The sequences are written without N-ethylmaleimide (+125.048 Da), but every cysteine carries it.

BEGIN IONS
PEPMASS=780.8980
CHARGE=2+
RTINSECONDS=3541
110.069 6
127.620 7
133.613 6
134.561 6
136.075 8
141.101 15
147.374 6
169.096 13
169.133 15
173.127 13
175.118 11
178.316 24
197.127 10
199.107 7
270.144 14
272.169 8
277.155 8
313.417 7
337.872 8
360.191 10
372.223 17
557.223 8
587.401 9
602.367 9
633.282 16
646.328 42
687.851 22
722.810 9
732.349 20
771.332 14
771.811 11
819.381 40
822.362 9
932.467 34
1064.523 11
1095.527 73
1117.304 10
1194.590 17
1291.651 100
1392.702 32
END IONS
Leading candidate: APTPVYLSVEEAER
Confidence: very high
Elemental formula: C69H109N17O24; Error: -1.1 ppm; Bond coverage: 9 of 13; Measured neutral mass: 1559.781 Da; Stretches of unproven order: A1-P2, E10-E13
What each peak is: 136.075 [immonium Y], 141.101 [a2], 169.096 [b2], 169.133 [PV-CO internal], 175.118 [y1], 197.127 [PV internal], 199.107 [PT internal], 270.144 [b3], 277.155 [YL internal], 360.191 [PVY internal], 633.282 [y5], 646.328 [y11 2+], 687.851 [y12-H2O 2+], 732.349 [y6], 819.381 [y7], 932.467 [y8], 1095.527 [y9], 1194.590 [y10], 1291.651 [y11], 1392.702 [y12]

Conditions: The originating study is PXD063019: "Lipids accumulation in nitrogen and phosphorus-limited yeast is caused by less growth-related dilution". Species in the dataset: Yarrowia lipolytica and Rhodotorula toruloides. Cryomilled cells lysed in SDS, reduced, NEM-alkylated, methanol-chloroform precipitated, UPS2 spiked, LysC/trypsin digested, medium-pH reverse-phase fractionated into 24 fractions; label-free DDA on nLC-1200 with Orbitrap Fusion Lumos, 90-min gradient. Experimental condition: strain: IFO0880; material: cells; method: label-free data-dependent acquisition, Orbitrap Fusion Lumos. Digestion was done with trypsin. Fragmentation was carried out by HCD.